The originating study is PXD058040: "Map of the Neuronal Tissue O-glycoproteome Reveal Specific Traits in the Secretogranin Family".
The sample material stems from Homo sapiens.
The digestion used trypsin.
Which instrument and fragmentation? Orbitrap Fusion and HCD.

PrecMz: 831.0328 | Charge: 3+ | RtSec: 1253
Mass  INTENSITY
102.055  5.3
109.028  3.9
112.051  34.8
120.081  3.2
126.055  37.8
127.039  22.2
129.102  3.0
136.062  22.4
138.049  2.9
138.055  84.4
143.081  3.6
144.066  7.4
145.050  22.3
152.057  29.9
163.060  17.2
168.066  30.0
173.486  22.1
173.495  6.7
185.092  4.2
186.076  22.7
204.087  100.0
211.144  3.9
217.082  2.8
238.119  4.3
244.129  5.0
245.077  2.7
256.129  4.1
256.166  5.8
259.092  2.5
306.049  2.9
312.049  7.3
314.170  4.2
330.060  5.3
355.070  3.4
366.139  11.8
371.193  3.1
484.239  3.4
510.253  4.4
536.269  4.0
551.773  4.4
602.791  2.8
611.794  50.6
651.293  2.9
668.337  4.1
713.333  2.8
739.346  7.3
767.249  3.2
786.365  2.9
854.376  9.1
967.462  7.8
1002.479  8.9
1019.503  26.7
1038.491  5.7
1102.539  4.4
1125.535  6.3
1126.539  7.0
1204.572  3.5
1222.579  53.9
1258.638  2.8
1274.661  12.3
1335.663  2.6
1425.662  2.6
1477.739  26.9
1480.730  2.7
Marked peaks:
ion	m/z
y_5	536.269
y_6 +D	651.293
y_10	1019.503
y_10(2+)	510.253
b_2 +AA	143.081
b_3 +I	256.166
y_1-H2O	129.102
y_10-NH3	1002.479
HexNAc fragment	138.055
HexNAc fragment	144.066
HexNAc-2H2O	168.066
HexNAc-H2O	186.076
HexNAc	204.087
HexHexNAc	366.139
Y0	1274.661
Y1	1477.739
int(PS)	185.092
int(IP)	211.144
int(DT)	217.082
int(PSA-H2O)	238.119
int(PSA)	256.129
int(PSALD)	484.239
Possible identities:
1. AAIPSALDTN[Glycan:HexNAc2Hex5]SSK 90%
Mods: an N-glycan of composition HexNAc2Hex5 on N10; Chemical formula: C99H167N17O56; Calculated mass: 2490.0743 Da; Precursor error: +0.9 ppm; Share of listed intensity explained: 45%; Cleavages seen: 4 of 12; Source protein: Galectin-3-binding protein (LGALS3BP, Q08380); Residues: 542-554; Taxon: Homo sapiens; Observed mass: 2490.077 Da; Stretches of unproven order: P4-L7, T9-K13